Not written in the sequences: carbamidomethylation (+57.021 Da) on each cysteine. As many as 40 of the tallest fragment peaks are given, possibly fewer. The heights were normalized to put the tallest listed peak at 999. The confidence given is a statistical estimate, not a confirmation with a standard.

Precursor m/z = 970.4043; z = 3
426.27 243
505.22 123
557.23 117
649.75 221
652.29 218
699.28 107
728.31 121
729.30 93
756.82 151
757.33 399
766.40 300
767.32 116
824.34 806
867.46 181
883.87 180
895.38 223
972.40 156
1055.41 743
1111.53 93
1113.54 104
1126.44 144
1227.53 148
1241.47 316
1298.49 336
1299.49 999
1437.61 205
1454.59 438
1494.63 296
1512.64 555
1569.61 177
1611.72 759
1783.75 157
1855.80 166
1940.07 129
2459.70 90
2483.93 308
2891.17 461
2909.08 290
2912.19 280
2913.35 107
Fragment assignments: 426.27 (b4) | 505.22 (y4) | 649.75 (y12^2+) | 652.29 (y5) | 699.28 (y13^2+) | 766.40 (b7) | 767.32 (y6) | 824.34 (y7) | 867.46 (b8) | 895.38 (y8) | 1055.41 (y9) | 1111.53 (b10) | 1126.44 (y10) | 1241.47 (y11) | 1298.49 (y12) | 1299.49 (y24^2+) | 1437.61 (b13-H2O) | 1454.59 (y14) | 1494.63 (b14-H2O) | 1512.64 (b14) | 1569.61 (y15) | 1611.72 (b15) | 1783.75 (b17) | 2483.93 (y23)
Candidate: LVVNPDQTDEDNDGVGDACAGDFDQDK (confident)
Modified residues: only the fixed ones
Elemental formula: C117H177N33O52S
Theoretical neutral mass: 2908.1941 Da
Precursor mass error: -1.0 ppm
Measured neutral mass: 2908.191 Da

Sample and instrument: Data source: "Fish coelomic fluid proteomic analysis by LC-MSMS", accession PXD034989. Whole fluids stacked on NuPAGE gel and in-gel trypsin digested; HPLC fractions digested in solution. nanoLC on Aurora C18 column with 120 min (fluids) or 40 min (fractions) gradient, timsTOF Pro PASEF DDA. The protease used was trypsin. Recorded on timsTOF Pro.